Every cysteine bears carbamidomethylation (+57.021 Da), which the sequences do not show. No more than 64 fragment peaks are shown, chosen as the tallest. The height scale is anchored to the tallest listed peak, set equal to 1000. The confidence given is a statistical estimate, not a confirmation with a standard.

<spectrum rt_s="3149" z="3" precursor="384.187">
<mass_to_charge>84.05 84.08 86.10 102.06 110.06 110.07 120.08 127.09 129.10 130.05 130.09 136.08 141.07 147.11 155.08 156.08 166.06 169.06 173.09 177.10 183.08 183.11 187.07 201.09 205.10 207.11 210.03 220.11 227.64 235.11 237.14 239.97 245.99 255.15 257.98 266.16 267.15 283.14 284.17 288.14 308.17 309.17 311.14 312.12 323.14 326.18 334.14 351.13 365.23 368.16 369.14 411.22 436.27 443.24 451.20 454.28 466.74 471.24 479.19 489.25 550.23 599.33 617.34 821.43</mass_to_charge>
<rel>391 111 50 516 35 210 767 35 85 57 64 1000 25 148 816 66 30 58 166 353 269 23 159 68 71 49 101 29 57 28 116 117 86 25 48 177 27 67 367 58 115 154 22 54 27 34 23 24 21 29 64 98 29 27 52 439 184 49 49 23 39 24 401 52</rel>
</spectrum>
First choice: EAEGFYAVHK, probability 90%
Mods: none | Calculated mass: 1149.5455 Da | Bond coverage: 6 of 9 | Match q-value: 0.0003 | Measured neutral mass: 1149.539 Da | Order not shown by the fragments: E1-A2, G4-F5, A7-V8
Matched peaks: y1 at 147.11, y2 at 284.17, y4 at 454.28, y4++ at 227.64, y5 at 617.34, y5++ at 309.17, y7 at 821.43, y7++ at 411.22, b2 at 201.09, y1-H2O at 129.10, y1-NH3 at 130.09, y2-H2O at 266.16, y3-H2O at 365.23, y4-H2O at 436.27, y8-H2O++ at 466.74, b2-H2O at 183.08, b3-H2O at 312.12, b4-H2O at 369.14, a1 at 102.06, a2 at 173.09, int. EG-H2O at 169.06, int. GF-CO at 177.10, int. EG at 187.07, int. GF at 205.10, int. YA-CO at 207.11, int. YA at 235.11, int. VH at 237.14, int. FY-CO at 283.14, int. AVH at 308.17, int. FY at 311.14, int. EGF at 334.14, int. GFY at 368.16, int. YAVH at 471.24, E-H2O immonium at 84.05, K-NH3 immonium at 84.08, H immonium at 110.07, F immonium at 120.08, Y immonium at 136.08

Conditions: Digested with trypsin. Run on Q Exactive.